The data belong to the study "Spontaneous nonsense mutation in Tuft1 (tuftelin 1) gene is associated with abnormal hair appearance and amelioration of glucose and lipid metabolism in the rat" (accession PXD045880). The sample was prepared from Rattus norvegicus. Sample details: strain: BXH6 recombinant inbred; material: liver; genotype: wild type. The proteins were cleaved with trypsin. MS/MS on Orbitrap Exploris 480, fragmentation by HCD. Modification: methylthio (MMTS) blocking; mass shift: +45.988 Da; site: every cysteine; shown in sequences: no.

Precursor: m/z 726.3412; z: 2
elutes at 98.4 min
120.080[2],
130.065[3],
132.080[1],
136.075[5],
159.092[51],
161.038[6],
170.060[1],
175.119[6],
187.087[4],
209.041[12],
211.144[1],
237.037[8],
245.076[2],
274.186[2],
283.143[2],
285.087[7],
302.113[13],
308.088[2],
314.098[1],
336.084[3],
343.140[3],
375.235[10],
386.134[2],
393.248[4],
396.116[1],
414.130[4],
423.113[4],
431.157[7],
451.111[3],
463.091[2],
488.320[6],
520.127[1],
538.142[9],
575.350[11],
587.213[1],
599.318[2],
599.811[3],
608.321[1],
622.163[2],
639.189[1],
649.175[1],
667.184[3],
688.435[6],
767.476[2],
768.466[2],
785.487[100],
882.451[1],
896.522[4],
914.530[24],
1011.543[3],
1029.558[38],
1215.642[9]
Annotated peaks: 175.119 -> y1 +R | 274.186 -> y2 +V | 375.235 -> y3 +T | 488.320 -> y4 +I | 575.350 -> y5 +S | 688.435 -> y6 +L | 785.487 -> y7 +P | 393.248 -> y7++ | 914.530 -> y8 +E | 1029.558 -> y9 +D | 1215.642 -> y10 +W | 608.321 -> y10++ | 237.037 -> b2 +SC | 423.113 -> b3 +W | 538.142 -> b4 +D | 667.184 -> b5 +E | 767.476 -> y7-H2O | 768.466 -> y7-NH3 | 896.522 -> y8-H2O | 1011.543 -> y9-H2O | 599.318 -> y10-H2O++ | 599.811 -> y10-NH3++ | 520.127 -> b4-H2O | 649.175 -> b5-H2O | 209.041 -> a2 | 639.189 -> a5 | 211.144 -> int(PL) | 245.076 -> int(DE) | 302.113 -> int(WD) | 308.088 -> int(CW-CO) | 336.084 -> int(CW) | 431.157 -> int(WDE) | 451.111 -> int(CWD) | 159.092 -> Imm-W
Candidates:
- SCWDEPLSITVR - 99%
Modified residues: only the fixed ones
Theoretical neutral mass: 1450.6585 Da
Mass error: +6.5 ppm
Bonds covered: 10 of 11
Precursor neutral mass: 1450.668 Da
Order not fixed by the main ion series: S1-C2